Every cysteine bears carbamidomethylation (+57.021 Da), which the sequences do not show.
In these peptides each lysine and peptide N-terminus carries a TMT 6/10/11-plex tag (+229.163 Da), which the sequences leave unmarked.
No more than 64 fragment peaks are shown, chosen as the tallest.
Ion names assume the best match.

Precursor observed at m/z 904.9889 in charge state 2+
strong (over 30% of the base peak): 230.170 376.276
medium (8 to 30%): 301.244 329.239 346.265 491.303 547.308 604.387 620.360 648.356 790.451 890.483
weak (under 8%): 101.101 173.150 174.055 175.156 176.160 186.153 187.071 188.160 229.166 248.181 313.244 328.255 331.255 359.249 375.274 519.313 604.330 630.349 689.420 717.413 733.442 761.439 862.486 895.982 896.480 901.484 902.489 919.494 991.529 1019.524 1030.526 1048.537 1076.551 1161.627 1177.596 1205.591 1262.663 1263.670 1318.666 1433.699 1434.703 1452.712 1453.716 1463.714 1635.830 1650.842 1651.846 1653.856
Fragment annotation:
376.276: y1 +K
491.303: y2 +D
604.387: y3 +L
790.451: y5 +GE
919.494: y6 +E
1048.537: y7 +E
1161.627: y8 +I
1262.663: y9 +T
329.239: b1 +V
547.308: b2 +W[Dioxidation]
648.356: b3 +T
761.439: b4 +I
890.483: b5 +E
1019.524: b6 +E
1076.551: b7 +G
1205.591: b8 +E
1318.666: b9 +L
1433.699: b10 +D
359.249: y1-NH3
901.484: y6-H2O
1030.526: y7-H2O
1463.714: y10-NH3
630.349: b3-H2O
301.244: a1
519.313: a2
620.360: a3
733.442: a4
862.486: a5
991.529: a6
1177.596: a8
895.982: precursor-H2O²⁺
896.480: precursor-NH3²⁺
187.071: internal EG
230.170: intact tag
1263.670: y9 13C
1434.703: b10 13C
Call: VW[Dioxidation]TIEEGELDK - 90%
Molecular formula: C75[13C]8H131N15[15N]2O27; Error: +1.3 ppm; Intensity explained: 82%; Bond coverage: 10 of 10; Organism: Mus musculus; Measured neutral mass: 1807.963 Da; Order taken from the database: none

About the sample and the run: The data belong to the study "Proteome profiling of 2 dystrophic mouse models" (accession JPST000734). The material is from Mus musculus. Sample details: strain: C57BL/6 background; material: tibialis anterior muscle; health: mixed: healthy and Duchenne muscular dystrophy models; time: 80 weeks of age; multiplexed genotypes: wild type, mdx, mdx52 (3 mice each); fraction: IEF fraction 24. Enzymatic digestion was performed using trypsin. The instrument was Q Exactive, and the fragmentation method was HCD.